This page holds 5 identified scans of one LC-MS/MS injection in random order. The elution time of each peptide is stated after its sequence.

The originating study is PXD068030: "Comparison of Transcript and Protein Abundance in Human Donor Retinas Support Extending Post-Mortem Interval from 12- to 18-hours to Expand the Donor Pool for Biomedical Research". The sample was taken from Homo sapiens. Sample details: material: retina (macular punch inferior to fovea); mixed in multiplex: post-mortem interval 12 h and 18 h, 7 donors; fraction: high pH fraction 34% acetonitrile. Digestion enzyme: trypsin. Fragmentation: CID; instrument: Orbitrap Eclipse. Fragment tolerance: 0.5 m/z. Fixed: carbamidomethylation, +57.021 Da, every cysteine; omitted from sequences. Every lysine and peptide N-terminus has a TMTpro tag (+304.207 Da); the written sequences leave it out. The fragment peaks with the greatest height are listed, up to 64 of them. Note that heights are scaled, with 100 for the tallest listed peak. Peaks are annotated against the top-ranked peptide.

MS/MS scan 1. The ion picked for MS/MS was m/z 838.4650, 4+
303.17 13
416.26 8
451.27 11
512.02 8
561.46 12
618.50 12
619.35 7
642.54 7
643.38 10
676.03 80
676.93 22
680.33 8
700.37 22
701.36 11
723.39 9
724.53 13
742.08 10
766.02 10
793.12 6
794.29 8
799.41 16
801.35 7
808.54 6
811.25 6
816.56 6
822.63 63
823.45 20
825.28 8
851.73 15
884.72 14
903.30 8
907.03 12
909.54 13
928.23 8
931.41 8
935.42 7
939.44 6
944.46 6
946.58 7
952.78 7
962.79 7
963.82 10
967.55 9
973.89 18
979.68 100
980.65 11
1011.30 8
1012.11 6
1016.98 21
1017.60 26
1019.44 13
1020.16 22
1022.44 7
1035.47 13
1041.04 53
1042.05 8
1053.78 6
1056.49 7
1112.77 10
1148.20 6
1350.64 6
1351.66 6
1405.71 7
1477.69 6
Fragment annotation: 303.17 [y3]; 416.26 [y4]; 512.02 [b7^2+]; 561.46 [b8^2+]; 618.50 [b9^2+]; 643.38 [y6]; 676.03 [b10^2+]; 700.37 [y7]; 701.36 [y7 isotope]; 723.39 [b4]; 724.53 [b11^2+]; 799.41 [y8]; 822.63 [b13^2+]; 952.78 [y18^2+]; 1019.44 [b17^2+]; 1022.44 [b7]; 1056.49 [y10]; 1112.77 [b18^2+]; 1148.20 [b19^2+]; 1350.64 [b10]; 1351.66 [b10 isotope]
Peptide matches:
- HPALPAMVNDPPVPALLWAQEVGQVLAGR: 0.99
RT (min): 118.2

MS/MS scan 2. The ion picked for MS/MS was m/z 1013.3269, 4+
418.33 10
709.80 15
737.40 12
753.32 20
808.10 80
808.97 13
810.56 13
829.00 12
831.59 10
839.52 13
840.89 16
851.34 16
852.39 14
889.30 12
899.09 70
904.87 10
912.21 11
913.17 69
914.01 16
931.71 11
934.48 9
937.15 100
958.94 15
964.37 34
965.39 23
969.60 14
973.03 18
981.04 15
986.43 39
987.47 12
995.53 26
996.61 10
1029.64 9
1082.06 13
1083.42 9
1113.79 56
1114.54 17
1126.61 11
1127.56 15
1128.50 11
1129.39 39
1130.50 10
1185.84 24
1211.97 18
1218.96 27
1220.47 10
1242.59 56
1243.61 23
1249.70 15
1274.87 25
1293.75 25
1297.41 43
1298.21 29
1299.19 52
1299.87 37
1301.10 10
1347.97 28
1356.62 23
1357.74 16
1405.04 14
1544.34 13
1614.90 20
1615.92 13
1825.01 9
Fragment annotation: 418.33 [b1]; 709.80 [y9^2+]; 753.32 [y14^3+]; 808.10 [y11^2+]; 851.34 [b6]; 889.30 [y7]; 899.09 [y18^3+]; 913.17 [y13^2+]; 937.15 [y19^3+]; 964.37 [b7]; 965.39 [b7 isotope]; 986.43 [y8]; 987.47 [y8 isotope]; 1029.64 [y21^3+]; 1113.79 [b15^2+]; 1126.61 [b23^3+]; 1127.56 [b8]; 1128.50 [b8 isotope]; 1129.39 [y14^2+]; 1185.84 [y15^2+]; 1218.96 [b17^2+]; 1242.59 [b9]; 1243.61 [b9 isotope]; 1299.19 [y17^2+]; 1347.97 [y18^2+]; 1356.62 [b10]; 1357.74 [b10 isotope]; 1405.04 [y19^2+]; 1544.34 [y21^2+]; 1614.90 [y11]; 1615.92 [y11 isotope]; 1825.01 [y13]
Peptide matches:
- ITSSSAIYDNPNLIKPIPVKPSENQQQR: 0.99
RT (min): 68.6

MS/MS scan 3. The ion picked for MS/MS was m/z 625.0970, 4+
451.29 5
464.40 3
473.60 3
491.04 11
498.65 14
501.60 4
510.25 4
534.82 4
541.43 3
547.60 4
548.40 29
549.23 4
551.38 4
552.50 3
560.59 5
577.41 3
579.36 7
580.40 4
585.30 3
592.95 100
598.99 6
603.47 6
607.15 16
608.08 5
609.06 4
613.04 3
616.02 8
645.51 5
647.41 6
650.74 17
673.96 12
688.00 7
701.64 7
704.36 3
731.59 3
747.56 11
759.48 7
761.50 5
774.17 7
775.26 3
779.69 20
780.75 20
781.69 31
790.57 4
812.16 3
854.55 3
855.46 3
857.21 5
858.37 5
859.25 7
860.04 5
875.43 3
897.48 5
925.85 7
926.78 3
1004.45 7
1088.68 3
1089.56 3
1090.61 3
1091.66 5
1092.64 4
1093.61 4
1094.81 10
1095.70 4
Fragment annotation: 451.29 [y1]; 491.04 [y3^2+]; 498.65 [y8^3+]; 548.40 [y2 or b2]; 592.95 [y12-H2O^3+]; 647.41 [b3]; 650.74 [y14^3+ or b14^3+]; 673.96 [y7^2+]; 704.36 [b4]; 747.56 [y8^2+]; 761.50 [b5]; 875.43 [b7]; 1004.45 [b8]
Peptide matches:
- DQVGGGGEFGGHDKPK: 0.99
RT (min): 41.3

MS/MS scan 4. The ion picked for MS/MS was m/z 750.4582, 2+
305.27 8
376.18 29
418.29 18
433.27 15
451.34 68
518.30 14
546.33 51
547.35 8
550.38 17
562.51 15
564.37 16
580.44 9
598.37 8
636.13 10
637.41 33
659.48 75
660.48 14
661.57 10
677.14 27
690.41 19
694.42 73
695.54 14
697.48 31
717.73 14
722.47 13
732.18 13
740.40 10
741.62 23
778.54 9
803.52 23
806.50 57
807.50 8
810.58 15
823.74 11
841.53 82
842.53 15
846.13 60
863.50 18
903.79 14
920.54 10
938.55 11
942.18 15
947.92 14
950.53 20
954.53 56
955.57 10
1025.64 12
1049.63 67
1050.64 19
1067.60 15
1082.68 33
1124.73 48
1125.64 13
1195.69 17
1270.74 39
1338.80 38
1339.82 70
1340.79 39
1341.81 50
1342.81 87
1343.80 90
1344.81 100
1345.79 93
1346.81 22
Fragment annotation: 376.18 [b1]; 433.27 [b2]; 451.34 [y1]; 518.30 [a3]; 546.33 [b3]; 547.35 [b3 isotope]; 580.44 [y2]; 637.41 [y3]; 659.48 [b4]; 660.48 [b4 isotope]; 694.42 [y4]; 695.54 [y4 isotope]; 741.62 [parent-H2O^2+]; 778.54 [a5]; 806.50 [b5]; 807.50 [b5 isotope]; 841.53 [y5]; 842.53 [y5 isotope]; 863.50 [b6]; 920.54 [b7]; 954.53 [y6]; 955.57 [y6 isotope]; 1049.63 [b8]; 1067.60 [y7]; 1124.73 [y8]; 1125.64 [y8 isotope]
Peptide matches:
- AGLLFGGEK: 0.99
RT (min): 66.6

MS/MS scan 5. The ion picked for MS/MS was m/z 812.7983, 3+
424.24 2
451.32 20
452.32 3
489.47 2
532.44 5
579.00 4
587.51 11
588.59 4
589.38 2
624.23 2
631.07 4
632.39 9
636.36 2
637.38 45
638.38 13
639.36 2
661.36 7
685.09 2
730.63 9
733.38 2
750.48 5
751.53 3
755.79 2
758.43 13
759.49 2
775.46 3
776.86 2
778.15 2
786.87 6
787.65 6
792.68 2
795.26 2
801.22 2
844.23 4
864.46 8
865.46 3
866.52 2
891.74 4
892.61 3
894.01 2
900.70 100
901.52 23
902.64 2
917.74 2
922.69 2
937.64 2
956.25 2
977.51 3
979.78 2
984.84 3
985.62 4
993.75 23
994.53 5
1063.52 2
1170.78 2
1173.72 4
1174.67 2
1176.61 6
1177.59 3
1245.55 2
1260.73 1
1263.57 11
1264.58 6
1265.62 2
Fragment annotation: 451.32 [y1]; 452.32 [y1 isotope]; 587.51 [y7^2+]; 631.07 [y8^2+]; 632.39 [b8^2+]; 637.38 [y2]; 638.38 [y2 isotope]; 730.63 [b10^2+]; 733.38 [b3]; 750.48 [y3]; 751.53 [y3 isotope]; 864.46 [y4]; 865.46 [y4 isotope]; 900.70 [b13^2+]; 977.51 [y5]; 993.75 [b14^2+]; 1063.52 [b6]; 1173.72 [y7]; 1174.67 [y7 isotope]; 1176.61 [b7]; 1177.59 [b7 isotope]; 1260.73 [y8]; 1263.57 [b8]; 1264.58 [b8 isotope]
Peptide matches:
- EIWSNELSPVLNLWK: 0.99
RT (min): 105.2